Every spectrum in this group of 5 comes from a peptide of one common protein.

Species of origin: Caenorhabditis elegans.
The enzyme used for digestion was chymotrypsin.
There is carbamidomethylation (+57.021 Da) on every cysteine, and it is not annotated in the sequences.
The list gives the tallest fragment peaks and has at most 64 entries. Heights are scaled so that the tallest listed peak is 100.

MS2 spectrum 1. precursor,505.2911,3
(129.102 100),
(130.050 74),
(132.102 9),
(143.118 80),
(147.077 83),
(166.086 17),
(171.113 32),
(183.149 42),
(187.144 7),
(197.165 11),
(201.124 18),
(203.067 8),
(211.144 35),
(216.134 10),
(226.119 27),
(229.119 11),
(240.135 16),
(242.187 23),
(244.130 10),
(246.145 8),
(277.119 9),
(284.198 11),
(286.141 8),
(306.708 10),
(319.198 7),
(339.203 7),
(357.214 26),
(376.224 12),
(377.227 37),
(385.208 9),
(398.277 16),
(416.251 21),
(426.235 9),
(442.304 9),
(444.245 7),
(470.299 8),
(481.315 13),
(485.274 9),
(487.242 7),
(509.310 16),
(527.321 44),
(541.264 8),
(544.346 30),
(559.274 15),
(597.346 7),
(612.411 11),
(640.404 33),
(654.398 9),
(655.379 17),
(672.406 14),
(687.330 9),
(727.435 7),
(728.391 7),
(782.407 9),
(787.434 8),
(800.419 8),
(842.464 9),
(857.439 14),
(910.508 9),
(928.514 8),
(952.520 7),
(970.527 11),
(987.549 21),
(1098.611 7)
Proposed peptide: GLIKDISDQKLGVQ
Conf.: very high, 99%
Peaks accounted for: 130.05 y1-NH3 | 143.12 a2 | 147.08 y1 | 171.11 b2 | 201.12 int(IS) | 203.07 int(SD) | 216.13 int(KD-CO) | 229.12 y2-NH3 | 242.19 int(IK) | 244.13 int(KD) | 246.15 y2 | 284.20 b3 | 286.14 y3-NH3 | 357.21 int(IKD) | 398.28 int(KLGV) | 416.25 y4 | 444.25 int(KDIS) | 470.30 int(LIKD) | 485.27 y9-H2O 2+ | 509.31 b5-H2O | 527.32 b5 | 544.35 y5 | 597.35 b11-H2O 2+ | 612.41 a6 | 640.40 b6 | 655.38 y6-NH3 | 672.41 y6 | 727.44 b7 | 787.43 y7 | 842.46 b8 | 857.44 y8-NH3 | 952.52 b9-H2O | 970.53 b9 | 987.55 y9 | 1098.61 b10

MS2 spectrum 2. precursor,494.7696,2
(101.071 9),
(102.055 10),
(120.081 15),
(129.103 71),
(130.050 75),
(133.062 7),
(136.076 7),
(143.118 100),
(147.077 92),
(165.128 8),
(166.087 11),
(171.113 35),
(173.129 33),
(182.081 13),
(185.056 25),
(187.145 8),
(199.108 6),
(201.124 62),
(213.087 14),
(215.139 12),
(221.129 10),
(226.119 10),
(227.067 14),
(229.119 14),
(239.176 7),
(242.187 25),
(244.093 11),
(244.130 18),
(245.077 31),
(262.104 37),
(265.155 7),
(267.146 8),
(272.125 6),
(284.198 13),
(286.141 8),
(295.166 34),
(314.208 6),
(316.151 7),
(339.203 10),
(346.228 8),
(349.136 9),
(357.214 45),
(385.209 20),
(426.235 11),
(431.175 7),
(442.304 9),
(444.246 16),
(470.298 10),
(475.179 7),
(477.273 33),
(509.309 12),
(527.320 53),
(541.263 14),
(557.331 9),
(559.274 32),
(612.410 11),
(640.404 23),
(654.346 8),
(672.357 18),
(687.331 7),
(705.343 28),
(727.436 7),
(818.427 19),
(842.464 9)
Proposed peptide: GLIKDISDQ
Conf.: very high, 99%
Peaks accounted for: 101.07 imm Q | 130.05 y1-NH3 | 143.12 a2 | 147.08 y1 | 171.11 b2 | 173.13 int(IS-CO) | 201.12 int(IS) | 229.12 int(DI) | 242.19 int(IK) | 244.09 y2-H2O | 244.13 int(KD) | 245.08 y2-NH3 | 262.10 y2 | 284.20 b3 | 316.15 int(DIS) | 349.14 y3 | 357.21 int(IKD) | 431.18 int(DISD) | 444.25 int(KDIS) | 470.30 int(LIKD) | 509.31 b5-H2O | 527.32 b5 | 612.41 a6 | 640.40 b6 | 687.33 y6-H2O | 705.34 y6 | 727.44 b7 | 818.43 y7 | 842.46 b8

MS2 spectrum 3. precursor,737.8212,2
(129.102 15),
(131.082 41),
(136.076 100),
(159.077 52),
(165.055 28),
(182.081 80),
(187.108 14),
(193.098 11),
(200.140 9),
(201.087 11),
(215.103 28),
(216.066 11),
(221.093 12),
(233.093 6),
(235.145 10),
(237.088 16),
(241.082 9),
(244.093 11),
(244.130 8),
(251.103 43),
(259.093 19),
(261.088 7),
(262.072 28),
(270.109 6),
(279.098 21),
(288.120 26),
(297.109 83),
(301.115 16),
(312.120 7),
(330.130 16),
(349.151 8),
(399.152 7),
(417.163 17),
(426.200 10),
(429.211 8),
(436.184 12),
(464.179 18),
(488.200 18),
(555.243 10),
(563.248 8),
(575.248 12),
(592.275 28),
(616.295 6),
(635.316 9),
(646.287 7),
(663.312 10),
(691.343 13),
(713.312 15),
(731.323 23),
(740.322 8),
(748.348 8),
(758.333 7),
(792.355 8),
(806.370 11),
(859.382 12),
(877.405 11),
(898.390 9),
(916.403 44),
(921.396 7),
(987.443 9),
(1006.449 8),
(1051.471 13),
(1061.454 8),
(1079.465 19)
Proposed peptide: SAEEAKDQGYVDY
Conf.: very high, 99%
Peaks accounted for: 131.08 a2 | 136.08 imm Y | 159.08 b2 | 182.08 y1 | 187.11 int(VD-CO) | 193.10 int(GY-CO) | 200.14 int(AK) | 201.09 int(AE) | 215.10 int(VD) | 221.09 int(GY) | 241.08 int(EE-H2O) | 244.09 int(DQ) | 244.13 int(KD) | 259.09 int(EE) | 270.11 b3-H2O | 279.10 y2-H2O | 288.12 b3 | 297.11 y2 | 301.12 int(DQG) | 312.12 int(AEE-H2O) | 330.13 int(AEE) | 349.15 int(QGY) | 399.15 b4-H2O | 417.16 b4 | 429.21 int(KDQG) | 464.18 int(DQGY) | 488.20 b5 | 616.30 b6 | 713.31 b7-H2O | 731.32 b7 | 859.38 b8 | 898.39 b9-H2O | 916.40 b9 | 987.44 y8 | 1051.47 a10 | 1061.45 b10-H2O | 1079.47 b10

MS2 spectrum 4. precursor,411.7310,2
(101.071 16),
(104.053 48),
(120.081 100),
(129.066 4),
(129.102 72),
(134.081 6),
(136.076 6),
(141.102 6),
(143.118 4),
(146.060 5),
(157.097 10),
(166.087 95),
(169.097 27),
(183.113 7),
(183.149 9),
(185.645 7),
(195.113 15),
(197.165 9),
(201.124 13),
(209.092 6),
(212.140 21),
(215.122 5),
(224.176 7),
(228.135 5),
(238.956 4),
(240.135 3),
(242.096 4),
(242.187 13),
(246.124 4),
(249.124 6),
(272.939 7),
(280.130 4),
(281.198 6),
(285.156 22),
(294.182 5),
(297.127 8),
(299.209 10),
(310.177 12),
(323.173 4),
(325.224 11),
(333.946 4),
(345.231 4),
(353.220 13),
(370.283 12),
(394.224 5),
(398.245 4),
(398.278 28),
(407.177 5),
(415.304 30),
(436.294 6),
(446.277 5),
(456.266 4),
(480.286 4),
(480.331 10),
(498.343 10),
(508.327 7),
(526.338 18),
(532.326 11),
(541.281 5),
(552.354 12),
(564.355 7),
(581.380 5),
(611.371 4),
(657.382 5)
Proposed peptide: KLGVQMF
Conf.: very high, 99%
Peaks accounted for: 101.07 imm Q | 104.05 imm M | 120.08 imm F | 129.10 int(GV-CO) | 157.10 int(GV) | 166.09 y1 | 224.18 b2-H2O | 228.14 int(VQ) | 242.19 b2 | 281.20 b3-H2O | 285.16 int(GVQ) | 297.13 y2 | 299.21 b3 | 370.28 a4 | 398.25 int(LGVQ) | 398.28 b4 | 407.18 y3-H2O | 498.34 a5 | 508.33 b5-H2O | 526.34 b5 | 657.38 b6

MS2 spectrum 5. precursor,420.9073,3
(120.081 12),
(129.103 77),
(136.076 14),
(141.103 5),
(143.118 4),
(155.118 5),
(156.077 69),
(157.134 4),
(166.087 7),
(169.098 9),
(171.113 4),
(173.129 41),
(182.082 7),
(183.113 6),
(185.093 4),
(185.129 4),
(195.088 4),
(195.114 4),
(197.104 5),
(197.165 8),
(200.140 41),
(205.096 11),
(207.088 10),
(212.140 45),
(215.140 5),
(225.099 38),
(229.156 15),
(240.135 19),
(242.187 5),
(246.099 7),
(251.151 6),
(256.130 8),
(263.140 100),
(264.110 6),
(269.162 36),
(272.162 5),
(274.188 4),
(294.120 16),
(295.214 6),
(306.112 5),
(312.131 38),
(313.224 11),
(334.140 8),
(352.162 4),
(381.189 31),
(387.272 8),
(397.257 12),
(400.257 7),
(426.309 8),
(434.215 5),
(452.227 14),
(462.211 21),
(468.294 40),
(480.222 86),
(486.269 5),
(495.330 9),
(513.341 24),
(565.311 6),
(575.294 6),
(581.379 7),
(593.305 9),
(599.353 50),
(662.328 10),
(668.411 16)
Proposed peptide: HSSPAISIAKIH
Conf.: very high, 99%
Peaks accounted for: 156.08 y1 | 197.10 a2 | 205.10 b4 2+ | 207.09 b2-H2O | 225.10 b2 | 251.15 y2-H2O | 256.13 int(SPA) | 269.16 y2 | 272.16 int(AIS) | 294.12 b3-H2O | 312.13 b3 | 313.22 int(IAK) | 397.26 y3 | 400.26 int(SIAK) | 426.31 int(IAKI) | 452.23 a5 | 462.21 b5-H2O | 468.29 y4 | 480.22 b5 | 565.31 a6 | 575.29 b6-H2O | 581.38 y5 | 593.31 b6 | 662.33 b7-H2O | 668.41 y6

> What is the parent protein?
Ethylmalonyl-CoA decarboxylase (C32E8.9, P91130).

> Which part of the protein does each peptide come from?
GLIKDISDQ (88-96), GLIKDISDQKLGVQ (88-101), KLGVQMF (97-103), HSSPAISIAKIH (114-125), SAEEAKDQGYVDY (189-201).

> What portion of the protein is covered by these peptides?
That is 41 of 268 residues, so 15%.